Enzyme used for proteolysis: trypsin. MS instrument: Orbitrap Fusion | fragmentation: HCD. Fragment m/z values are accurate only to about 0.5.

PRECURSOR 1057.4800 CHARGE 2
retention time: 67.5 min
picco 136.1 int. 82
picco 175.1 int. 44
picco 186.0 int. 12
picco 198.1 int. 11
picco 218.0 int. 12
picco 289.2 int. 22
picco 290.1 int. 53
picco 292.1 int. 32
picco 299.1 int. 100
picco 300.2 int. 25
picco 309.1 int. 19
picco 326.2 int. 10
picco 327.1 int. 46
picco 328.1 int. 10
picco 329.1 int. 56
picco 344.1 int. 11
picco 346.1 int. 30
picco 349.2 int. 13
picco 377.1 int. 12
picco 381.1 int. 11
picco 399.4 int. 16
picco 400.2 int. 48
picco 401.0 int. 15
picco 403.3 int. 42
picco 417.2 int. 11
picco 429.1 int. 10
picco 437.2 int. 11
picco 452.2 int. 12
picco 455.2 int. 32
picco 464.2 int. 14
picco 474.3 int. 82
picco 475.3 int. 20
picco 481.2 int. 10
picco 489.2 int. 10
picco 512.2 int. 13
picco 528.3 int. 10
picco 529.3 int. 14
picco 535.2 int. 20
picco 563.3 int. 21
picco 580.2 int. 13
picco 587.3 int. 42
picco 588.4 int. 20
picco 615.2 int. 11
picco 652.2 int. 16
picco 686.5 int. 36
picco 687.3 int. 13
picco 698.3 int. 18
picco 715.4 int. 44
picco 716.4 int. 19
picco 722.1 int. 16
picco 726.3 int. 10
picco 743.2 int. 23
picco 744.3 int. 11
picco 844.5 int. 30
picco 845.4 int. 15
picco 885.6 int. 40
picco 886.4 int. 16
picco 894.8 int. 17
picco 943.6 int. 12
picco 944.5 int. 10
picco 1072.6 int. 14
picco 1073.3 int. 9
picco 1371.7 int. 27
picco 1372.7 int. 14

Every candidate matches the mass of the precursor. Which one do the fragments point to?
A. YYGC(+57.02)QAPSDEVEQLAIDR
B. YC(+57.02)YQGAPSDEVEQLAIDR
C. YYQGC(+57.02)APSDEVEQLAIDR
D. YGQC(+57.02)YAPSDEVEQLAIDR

The peptide is YYQGC(+57.02)APSDEVEQLAIDR (C). Count of matched b and y ions: 15 for A, 14 for B, 17 for C and 14 for D.

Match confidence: 99%
Annotation: y1 (175.1) | y2 (290.1) | a2 (299.1) | b2-H2O (309.1) | b2 (327.1) | y3 (403.3) | b3-H2O (437.2) | b3 (455.2) | y4 (474.3) | y4 iso1 (475.3) | b4 (512.2) | y5 (587.3) | y5 iso1 (588.4) | y12^2 (686.5) | y6-NH3 (698.3) | y6 (715.4) | y6 iso1 (716.4) | y13^2 (722.1) | b6-NH3 (726.3) | b6 (743.2) | b6 iso1 (744.3) | y7 (844.5) | y7 iso1 (845.4) | y16-H2O^2 (885.6) | y8 (943.6) | y9 (1072.6) | y12 (1371.7) | y12 iso1 (1372.7)